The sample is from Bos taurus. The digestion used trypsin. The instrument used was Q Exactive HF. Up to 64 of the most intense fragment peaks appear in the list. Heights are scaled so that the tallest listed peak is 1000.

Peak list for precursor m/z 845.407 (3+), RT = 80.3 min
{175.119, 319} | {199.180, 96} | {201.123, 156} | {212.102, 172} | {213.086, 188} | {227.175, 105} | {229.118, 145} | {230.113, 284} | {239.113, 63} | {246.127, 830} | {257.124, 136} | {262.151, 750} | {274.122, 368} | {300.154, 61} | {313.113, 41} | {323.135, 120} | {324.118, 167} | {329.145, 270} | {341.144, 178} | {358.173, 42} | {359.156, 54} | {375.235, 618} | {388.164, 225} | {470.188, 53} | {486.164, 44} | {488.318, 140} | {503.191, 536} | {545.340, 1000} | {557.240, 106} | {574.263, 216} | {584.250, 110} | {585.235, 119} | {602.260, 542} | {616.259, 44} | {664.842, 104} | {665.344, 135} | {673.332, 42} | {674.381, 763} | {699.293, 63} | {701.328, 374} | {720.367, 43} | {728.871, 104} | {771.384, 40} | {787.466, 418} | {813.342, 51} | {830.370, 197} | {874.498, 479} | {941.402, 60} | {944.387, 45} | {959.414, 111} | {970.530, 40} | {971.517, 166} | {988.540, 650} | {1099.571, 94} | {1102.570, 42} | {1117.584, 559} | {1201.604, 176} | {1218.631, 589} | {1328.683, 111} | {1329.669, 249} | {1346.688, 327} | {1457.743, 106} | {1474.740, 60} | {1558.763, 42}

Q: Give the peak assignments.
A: y1 +R 175.119, y2 +S 262.151, y3 +I 375.235, y4 +L 488.318, y5 +G 545.340, y6 +E 674.381, y7 +L 787.466, y8 +S 874.498, y9 +N 988.540, y10 +E 1117.584, y11 +T 1218.631, y12 +Q 1346.688, y13 +Q 1474.740, b2 +C[+57.0215]L 274.122, b3 +N 388.164, b4 +D 503.191, b5 +V 602.260, b6 +V 701.328, b7 +E 830.370, b8 +E 959.414, y9-H2O 970.530, y9-NH3 971.517, y10-H2O 1099.571, y11-NH3 1201.604, y12-H2O 1328.683, y12-NH3 1329.669, y12-H2O++ 664.842, y13-H2O++ 728.871, y14-NH3 1558.763, b4-NH3 486.164, b5-H2O 584.250, b5-NH3 585.235, b7-NH3 813.342, b8-H2O 941.402, a2 246.127, a5 574.263, a6 673.332, internal LI-CO 199.180, internal SL 201.123, internal TQ-H2O 212.102, internal LI 227.175, internal VE 229.118, internal TQ 230.113, internal QQ 257.124, internal LEG 300.154, internal NDV 329.145, internal ETQ-H2O 341.144, internal TQQ 358.173, internal ETQ 359.156, y12-H2O++ isotope 665.344

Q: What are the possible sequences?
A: {"C[+57.0215]LNDVVEETQQTENSLEGLISR": "99%"}

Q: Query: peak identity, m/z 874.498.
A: m/z 874.498 represents y8, namely the last 8 residues (SLEGLISR), charge 1+.

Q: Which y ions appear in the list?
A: y1, y2, y3, y4, y5, y6, y7, y8, y9, y10, y11, y12 and y13.

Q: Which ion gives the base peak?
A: The signal at m/z 545.340 is annotated y5: the last 5 residues (GLISR), charge 1+.